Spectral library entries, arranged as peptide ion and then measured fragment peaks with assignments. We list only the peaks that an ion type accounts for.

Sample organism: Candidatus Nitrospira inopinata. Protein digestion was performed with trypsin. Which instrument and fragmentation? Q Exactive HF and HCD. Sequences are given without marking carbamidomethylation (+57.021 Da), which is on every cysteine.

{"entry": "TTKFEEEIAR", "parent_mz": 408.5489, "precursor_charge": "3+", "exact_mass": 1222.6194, "peak_list": [[86.097, 100, "imm. L/I"], [102.055, 39, "imm. E"], [112.088, 8, "imm. R-NH3"], [120.081, 30, "imm. F"], [157.097, 8, "b3-H2O++"], [158.093, 16, "y1-NH3"], [175.109, 16, "a2"], [175.119, 74, "y1"], [203.104, 8, "b2"], [229.130, 10, "y2-NH3"], [230.151, 14, "int TK"], [246.157, 51, "y2"], [359.241, 55, "y3"], [470.274, 13, "y4-H2O"], [488.284, 39, "y4"], [511.270, 13, "y8++"], [617.329, 20, "y5"], [728.357, 9, "y6-H2O"], [746.368, 14, "y6"], [893.438, 44, "y7"]]}
Assignment confidence: confident